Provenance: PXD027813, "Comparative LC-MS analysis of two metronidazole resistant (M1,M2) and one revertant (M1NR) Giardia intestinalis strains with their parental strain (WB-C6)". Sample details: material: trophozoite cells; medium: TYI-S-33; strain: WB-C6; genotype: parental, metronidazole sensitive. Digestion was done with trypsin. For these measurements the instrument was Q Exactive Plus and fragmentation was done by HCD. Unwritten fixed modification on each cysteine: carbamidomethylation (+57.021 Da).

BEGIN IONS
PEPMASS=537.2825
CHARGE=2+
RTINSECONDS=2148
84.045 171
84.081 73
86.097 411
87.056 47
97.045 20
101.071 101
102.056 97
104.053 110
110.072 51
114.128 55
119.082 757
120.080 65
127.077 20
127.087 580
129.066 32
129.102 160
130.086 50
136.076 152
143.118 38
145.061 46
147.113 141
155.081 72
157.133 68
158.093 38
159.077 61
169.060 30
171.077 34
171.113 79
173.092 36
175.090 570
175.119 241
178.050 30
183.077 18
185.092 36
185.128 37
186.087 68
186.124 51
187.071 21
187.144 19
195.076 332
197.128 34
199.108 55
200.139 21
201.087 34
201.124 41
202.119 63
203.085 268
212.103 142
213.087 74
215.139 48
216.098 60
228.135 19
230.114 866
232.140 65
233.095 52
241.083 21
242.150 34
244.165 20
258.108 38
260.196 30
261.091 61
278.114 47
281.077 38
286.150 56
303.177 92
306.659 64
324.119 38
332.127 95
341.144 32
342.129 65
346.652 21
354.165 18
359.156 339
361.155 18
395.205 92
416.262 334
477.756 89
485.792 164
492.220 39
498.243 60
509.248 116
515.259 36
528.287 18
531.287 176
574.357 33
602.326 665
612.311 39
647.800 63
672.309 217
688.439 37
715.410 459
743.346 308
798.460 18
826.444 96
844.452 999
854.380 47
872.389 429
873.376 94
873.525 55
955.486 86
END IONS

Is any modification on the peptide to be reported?
Modifications to report: none.

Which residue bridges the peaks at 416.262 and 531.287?
A difference of 115.025 is observed; it matches aspartate (D), residue mass 115.027.

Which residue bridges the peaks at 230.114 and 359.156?
They sit 129.042 apart, and that matches glutamate (E) (residue mass 129.043).

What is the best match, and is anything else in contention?
TQEIADLQR (very high)

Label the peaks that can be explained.
- immonium E-H2O, 84.05
- immonium L/I, 86.10
- immonium Q, 101.07
- immonium E, 102.06
- internal IA-CO, 157.13
- y1-NH3, 158.09
- internal AD-CO, 159.08
- y1, 175.12
- internal IA, 185.13
- internal AD, 187.07
- a2, 202.12
- b2-H2O, 212.10
- b2-NH3, 213.09
- b2, 230.11
- internal LQ, 242.15
- internal QE, 258.11
- y2-NH3, 286.15
- y2, 303.18
- b3-H2O, 341.14
- b3-NH3, 342.13
- b3, 359.16
- y3, 416.26
- y8-H2O 2+, 477.76
- y4, 531.29
- y5, 602.33
- y6, 715.41
- y7-H2O, 826.44
- y7, 844.45
- y8-NH3, 955.49
Likely co-fragmented peptide: AMEAYNYGR [z=2] - b2 203.09, y2 232.14, b3 332.13, y3 395.21, y4 509.25, y5 672.31, y6 743.35, y7 872.39